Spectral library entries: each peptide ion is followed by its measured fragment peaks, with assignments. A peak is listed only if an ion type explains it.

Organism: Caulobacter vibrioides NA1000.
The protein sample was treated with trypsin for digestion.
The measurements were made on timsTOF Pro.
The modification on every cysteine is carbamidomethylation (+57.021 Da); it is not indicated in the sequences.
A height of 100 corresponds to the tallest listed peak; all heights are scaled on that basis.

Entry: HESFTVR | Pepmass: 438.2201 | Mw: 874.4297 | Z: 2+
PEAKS
mass=239.112;height=6 [a2]
mass=249.100;height=5 [b2-H2O]
mass=257.164;height=2 [y2-NH3]
mass=274.185;height=11 [y2]
mass=354.144;height=3 [b3]
mass=358.209;height=4 [y3-NH3]
mass=375.236;height=9 [y3]
mass=429.219;height=4 [parent-H2O++]
mass=483.199;height=3 [b4-H2O]
mass=501.211;height=7 [b4]
mass=584.250;height=5 [b5-H2O]
mass=591.326;height=6 [y5-H2O]
mass=592.304;height=6 [y5-NH3]
mass=602.254;height=9 [b5]
mass=609.334;height=100 [y5]
mass=701.332;height=2 [b6]
mass=720.359;height=5 [y6-H2O]
mass=738.377;height=72 [y6]
$$$$
Conf.: 99%

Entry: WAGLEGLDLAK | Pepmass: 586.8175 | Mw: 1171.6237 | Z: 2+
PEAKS
mass=230.126;height=10 [a2]
mass=258.123;height=4 [b2]
mass=315.144;height=10 [b3]
mass=331.234;height=9 [y3]
mass=415.181;height=6 [internal-EGLD]
mass=446.264;height=16 [y4]
mass=559.346;height=3 [y5]
mass=578.306;height=10 [parent-NH3++]
mass=616.364;height=44 [y6]
mass=727.392;height=17 [y7-H2O]
mass=745.408;height=21 [y7]
mass=858.496;height=27 [y8]
mass=915.515;height=100 [y9]
mass=986.552;height=42 [y10]
$$$$
Conf.: 99%

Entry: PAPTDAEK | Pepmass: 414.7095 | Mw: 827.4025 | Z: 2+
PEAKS
mass=288.119;height=7 [internal-TDA]
mass=296.123;height=13 [internal-PTD-H2O]
mass=314.136;height=63 [internal-PTD]
mass=330.661;height=9 [y6++]
mass=347.192;height=38 [y3]
mass=385.173;height=68 [internal-APTD]
mass=405.702;height=10 [parent-H2O++]
mass=444.209;height=22 [y4-H2O]
mass=462.217;height=32 [y4]
mass=482.226;height=47 [b5]
mass=514.217;height=38 [internal-PTDAE]
mass=545.256;height=9 [y5-H2O]
mass=553.261;height=8 [b6]
mass=563.268;height=40 [y5]
mass=660.314;height=100 [y6]
mass=731.349;height=29 [y7]
$$$$
Conf.: 99%